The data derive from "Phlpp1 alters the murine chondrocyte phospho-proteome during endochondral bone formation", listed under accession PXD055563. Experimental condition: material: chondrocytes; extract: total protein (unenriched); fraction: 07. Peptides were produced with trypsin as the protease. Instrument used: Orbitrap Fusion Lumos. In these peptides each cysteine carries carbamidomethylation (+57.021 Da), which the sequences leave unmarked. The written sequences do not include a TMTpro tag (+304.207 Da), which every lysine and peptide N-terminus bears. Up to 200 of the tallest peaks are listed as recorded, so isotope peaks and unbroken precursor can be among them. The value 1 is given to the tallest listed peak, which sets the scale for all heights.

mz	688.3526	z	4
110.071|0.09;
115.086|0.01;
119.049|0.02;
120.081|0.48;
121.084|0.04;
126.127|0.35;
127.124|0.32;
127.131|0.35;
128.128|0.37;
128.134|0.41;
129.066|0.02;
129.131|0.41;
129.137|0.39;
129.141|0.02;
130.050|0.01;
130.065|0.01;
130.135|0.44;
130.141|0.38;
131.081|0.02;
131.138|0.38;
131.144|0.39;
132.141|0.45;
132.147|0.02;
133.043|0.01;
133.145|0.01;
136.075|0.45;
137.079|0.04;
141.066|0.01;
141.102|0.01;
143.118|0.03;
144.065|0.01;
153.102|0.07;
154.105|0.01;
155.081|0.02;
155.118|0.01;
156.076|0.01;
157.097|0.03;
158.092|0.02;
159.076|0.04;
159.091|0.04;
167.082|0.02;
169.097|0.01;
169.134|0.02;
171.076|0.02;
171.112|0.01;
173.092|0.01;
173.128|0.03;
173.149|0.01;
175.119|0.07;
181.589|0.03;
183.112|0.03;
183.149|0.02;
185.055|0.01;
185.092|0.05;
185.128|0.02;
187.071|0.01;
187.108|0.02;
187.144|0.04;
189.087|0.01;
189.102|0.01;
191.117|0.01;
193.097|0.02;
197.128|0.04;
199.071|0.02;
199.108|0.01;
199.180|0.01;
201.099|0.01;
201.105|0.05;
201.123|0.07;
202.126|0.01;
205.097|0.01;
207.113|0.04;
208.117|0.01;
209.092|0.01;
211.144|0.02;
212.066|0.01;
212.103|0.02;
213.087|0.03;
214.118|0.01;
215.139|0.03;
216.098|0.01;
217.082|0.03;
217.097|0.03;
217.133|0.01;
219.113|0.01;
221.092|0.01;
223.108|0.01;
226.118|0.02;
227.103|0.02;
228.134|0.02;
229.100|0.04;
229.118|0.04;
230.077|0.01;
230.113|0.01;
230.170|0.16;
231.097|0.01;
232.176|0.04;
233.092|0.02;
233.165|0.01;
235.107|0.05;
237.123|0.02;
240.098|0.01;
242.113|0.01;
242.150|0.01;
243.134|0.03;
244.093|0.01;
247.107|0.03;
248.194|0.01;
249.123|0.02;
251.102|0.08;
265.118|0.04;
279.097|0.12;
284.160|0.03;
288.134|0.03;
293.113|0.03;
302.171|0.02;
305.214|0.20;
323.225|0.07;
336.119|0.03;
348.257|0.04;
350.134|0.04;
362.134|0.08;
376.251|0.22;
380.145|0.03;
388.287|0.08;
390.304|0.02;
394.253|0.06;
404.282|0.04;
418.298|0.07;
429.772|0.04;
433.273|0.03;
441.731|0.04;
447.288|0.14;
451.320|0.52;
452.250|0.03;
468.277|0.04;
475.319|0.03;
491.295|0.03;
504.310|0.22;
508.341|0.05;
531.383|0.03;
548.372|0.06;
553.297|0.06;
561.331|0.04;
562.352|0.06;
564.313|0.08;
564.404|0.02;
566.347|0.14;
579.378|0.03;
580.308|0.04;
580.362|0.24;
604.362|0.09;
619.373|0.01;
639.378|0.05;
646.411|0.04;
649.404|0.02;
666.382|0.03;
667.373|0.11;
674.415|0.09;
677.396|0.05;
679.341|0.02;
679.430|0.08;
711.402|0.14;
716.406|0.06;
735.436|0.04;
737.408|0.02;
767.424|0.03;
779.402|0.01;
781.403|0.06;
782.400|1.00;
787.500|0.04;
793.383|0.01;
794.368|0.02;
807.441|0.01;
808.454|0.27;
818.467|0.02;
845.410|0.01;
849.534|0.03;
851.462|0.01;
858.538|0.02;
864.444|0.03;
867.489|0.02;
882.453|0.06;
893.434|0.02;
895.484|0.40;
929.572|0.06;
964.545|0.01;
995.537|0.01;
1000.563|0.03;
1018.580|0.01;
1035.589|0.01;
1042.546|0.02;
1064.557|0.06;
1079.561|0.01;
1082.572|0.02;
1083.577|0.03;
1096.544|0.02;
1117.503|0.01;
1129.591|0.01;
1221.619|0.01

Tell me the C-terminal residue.
K, that is, lysine.

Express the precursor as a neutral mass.
(m/z − 1.00728) × 4 = 2749.381 Da.

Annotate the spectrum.
120.08 (immonium F) | 121.08 (immonium F 13C) | 126.13 (reporter) | 127.12 (reporter) | 127.13 (reporter) | 128.13 (reporter) | 128.13 (reporter) | 129.07 (internal-AG) | 129.13 (reporter) | 129.14 (reporter) | 129.14 (reporter) | 130.14 (reporter) | 130.14 (reporter) | 131.08 (internal-SA-CO) | 131.14 (reporter) | 131.14 (reporter) | 132.14 (reporter) | 132.15 (reporter) | 133.15 (reporter) | 136.08 (immonium Y) | 137.08 (immonium Y 13C) | 141.07 (internal-SA-H2O) | 157.10 (internal-SP-CO) | 159.08 (internal-SA) | 167.08 (internal-SP-H2O) | 173.13 (internal-IS-CO) | 183.11 (internal-IS-H2O) | 185.09 (internal-SP) | 187.14 (internal-TI-CO) | 193.10 (internal-GY-CO) | 197.13 (internal-TI-H2O) | 201.11 (internal-PM-CO) | 201.12 (internal-IS) | 202.13 (internal-IS 13C) | 207.11 (internal-FS-CO) | 208.12 (internal-FS-CO 13C) | 215.14 (internal-TI) | 217.10 (internal-FS-H2O) | 221.09 (internal-GY) | 229.10 (internal-PM) | 229.12 (internal-DL) | 235.11 (internal-FS) | 237.12 (internal-YT-CO) | 247.11 (internal-YT-H2O) | 251.10 (internal-YD-CO) | 265.12 (internal-YT) | 279.10 (internal-YD) | 284.16 (internal-TIS-H2O) | 302.17 (internal-TIS) | 305.21 (tag ion) | 336.12 (internal-GYD) | 348.26 (a1) | 350.13 (internal-AYD) | 362.13 (internal-DYT-H2O) | 376.25 (b1) | 380.15 (internal-DYT) | 447.29 (b2) | 451.32 (y1) | 504.31 (b3) | 562.35 (y2-H2O) | 580.36 (y2) | 639.38 (a4) | 667.37 (b4) | 711.40 (y3) | 782.40 (b5) | 808.45 (y4) | 867.49 (a6) | 895.48 (b6) | 1042.55 (b7) | 1129.59 (b8)

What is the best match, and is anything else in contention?
AAGYDLFSAYDYTISPMEK
How sure: confident, 99%

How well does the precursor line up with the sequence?
Theoretical m/z = 688.3524, thus error = +0.2 ppm.